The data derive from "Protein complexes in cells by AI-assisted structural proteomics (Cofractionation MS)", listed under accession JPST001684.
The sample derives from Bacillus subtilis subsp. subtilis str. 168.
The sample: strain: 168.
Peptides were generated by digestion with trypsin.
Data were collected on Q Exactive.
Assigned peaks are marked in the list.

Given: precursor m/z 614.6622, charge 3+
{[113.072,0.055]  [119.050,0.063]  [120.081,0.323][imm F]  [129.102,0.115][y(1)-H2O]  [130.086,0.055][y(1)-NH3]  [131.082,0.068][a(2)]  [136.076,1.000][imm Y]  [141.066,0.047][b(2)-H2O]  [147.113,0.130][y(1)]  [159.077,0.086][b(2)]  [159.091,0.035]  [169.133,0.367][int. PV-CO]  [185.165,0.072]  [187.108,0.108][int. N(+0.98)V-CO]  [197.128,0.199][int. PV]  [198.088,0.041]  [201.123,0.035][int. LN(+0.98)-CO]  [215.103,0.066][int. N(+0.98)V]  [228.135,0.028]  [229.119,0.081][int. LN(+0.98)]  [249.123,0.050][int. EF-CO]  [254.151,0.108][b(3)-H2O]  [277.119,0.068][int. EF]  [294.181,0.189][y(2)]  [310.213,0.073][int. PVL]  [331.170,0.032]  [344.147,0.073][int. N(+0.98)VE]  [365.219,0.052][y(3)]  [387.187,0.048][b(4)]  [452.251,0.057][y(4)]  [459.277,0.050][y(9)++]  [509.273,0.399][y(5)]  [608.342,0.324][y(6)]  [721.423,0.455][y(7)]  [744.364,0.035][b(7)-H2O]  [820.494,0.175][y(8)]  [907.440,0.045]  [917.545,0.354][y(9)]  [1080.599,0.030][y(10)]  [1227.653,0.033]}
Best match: GTLN(+0.98)VEFYPVLVGSAFK (0.99)
Modified residues: deamidation on N4
Elemental formula: C88H132N18O25
Bonds covered: 12 of 16
Species: Bacillus subtilis